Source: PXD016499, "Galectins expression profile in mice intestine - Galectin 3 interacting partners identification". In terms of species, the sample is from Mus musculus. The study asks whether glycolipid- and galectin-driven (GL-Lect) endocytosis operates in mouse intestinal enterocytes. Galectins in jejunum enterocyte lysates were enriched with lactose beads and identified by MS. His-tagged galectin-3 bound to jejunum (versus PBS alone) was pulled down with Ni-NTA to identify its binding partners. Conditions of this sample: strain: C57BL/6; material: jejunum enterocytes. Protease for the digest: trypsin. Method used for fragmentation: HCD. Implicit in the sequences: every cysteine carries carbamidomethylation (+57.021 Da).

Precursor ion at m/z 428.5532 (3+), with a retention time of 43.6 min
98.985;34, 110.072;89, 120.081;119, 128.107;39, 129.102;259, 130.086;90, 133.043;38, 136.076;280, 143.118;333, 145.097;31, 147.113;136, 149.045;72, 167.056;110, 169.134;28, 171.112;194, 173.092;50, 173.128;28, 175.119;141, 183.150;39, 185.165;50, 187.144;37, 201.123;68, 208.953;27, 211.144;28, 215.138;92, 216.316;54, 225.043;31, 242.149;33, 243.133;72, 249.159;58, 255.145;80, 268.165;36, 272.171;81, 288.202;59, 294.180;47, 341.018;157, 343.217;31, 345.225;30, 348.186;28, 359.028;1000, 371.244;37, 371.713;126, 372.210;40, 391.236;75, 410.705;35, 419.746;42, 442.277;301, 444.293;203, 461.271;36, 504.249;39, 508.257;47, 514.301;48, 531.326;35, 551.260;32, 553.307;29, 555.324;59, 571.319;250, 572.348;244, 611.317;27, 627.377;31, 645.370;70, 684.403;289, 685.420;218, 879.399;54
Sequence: YLKDVNCPFK, 0.90
Chemical formula: C59H90N14O16S
Theoretical neutral mass: 1282.6380 Da
Matched intensity: 19%
Bond coverage: 6 of 9
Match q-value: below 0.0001
Protein: RNA transcription, translation and transport factor protein (RTRAF, Q9CQE8)
Protein positions: 63-72
Species: Mus musculus
Interpreted peaks: 136.076 (immonium Y), 129.102 (y1-18), 147.113 (y1), 120.081 (immonium F), 130.086 (y1-17), 391.236 (y3), 249.159 (a2), 879.399 (y7), 294.180 (y2), 504.249 (y8^2), 133.043 (immonium C(cam)), 551.260 (y4)